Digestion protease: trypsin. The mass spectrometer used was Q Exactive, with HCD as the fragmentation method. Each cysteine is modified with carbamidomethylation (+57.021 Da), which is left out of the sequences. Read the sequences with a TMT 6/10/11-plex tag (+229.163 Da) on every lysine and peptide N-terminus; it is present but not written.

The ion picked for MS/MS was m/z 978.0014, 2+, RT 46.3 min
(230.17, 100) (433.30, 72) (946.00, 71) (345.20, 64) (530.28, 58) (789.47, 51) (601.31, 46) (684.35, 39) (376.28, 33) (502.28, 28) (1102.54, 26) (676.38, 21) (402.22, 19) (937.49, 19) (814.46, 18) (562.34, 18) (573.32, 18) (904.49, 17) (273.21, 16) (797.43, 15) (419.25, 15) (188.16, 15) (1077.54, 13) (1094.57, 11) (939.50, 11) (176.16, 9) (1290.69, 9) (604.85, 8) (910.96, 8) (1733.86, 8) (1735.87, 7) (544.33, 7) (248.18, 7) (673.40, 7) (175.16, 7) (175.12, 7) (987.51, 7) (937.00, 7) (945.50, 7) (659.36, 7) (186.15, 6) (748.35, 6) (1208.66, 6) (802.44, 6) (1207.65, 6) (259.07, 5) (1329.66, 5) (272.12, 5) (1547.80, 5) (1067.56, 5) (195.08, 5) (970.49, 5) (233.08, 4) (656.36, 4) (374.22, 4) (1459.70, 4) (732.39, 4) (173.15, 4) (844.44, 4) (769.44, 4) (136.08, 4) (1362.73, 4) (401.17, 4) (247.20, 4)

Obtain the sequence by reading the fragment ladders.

Precursor m/z 978.0014, charge 2+, neutral mass 1953.988 Da.

The y ions, taken from the C-terminus, build up from water plus a proton (19.018):
y1 376.28: +357.26 = K(+229.16)
y2 433.30: +57.02 = G
y3 562.34: +129.04 = E
y4 676.38: +114.04 = N
y5 789.47: +113.09 = L/I
y6 904.49: +115.02 = D
y7 1094.57: +190.08 = W(+3.99)
y8 1207.65: +113.08 = L/I
Whole peptide (MH+) minus the last y ion: 747.35 = unidentified residues

The b-ion series, read from the N-terminus, with a start of 1.007 (one proton):
b1 345.20: +344.19 = D with the terminal +229.16
b2 402.22: +57.02 = G
b3 530.28: +128.06 = Q
b4 601.31: +71.03 = A
b5 748.35: +147.04 = M(+15.99)

Match: DGQAM(ox)LW(kyn)DLNEGK, calculated mass 1953.987 Da. Telling L from I takes more than these masses.

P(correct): 90%
Explained peaks: 376.28: y1; 433.30: y2; 562.34: y3; 676.38: y4; 789.47: y5; 904.49: y6; 1094.57: y7; 1207.65: y8; 345.20: b1; 402.22: b2; 530.28: b3; 601.31: b4; 748.35: b5; 544.33: y3-H2O; 659.36: y4-NH3; 1077.54: y7-NH3; 1290.69: y9-CH4SO; 684.35: b5-CH4SO; 797.43: b6-CH4SO; 987.51: b7-CH4SO; 1102.54: b8-CH4SO; 1329.66: b10-CH4SO; 374.22: a2; 502.28: a3; 573.32: a4; 946.00: parent-CH4SO++; 230.17: intact tag; 1208.66: y8 iso1